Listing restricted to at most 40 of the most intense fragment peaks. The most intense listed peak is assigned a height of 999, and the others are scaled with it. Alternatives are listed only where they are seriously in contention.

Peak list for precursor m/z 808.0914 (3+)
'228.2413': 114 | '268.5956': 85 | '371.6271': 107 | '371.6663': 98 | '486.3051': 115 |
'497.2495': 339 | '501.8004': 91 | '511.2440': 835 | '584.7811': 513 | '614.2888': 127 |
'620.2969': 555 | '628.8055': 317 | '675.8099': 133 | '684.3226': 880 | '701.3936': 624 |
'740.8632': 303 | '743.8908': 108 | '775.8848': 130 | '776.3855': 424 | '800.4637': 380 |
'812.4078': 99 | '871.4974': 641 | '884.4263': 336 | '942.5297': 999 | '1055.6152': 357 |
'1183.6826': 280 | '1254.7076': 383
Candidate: no confident match
Precursor neutral mass: 2421.252 Da

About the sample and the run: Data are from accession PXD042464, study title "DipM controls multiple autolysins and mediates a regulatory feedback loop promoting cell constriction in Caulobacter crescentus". The sample was sourced from Caulobacter vibrioides. Conditions of this sample: strain: NA1000 derivative; material: cells; extract: anti-FLAG co-immunoprecipitation after formaldehyde crosslinking. For digestion, trypsin was used. MS2 spectra: HCD, acquired on Q Exactive Plus.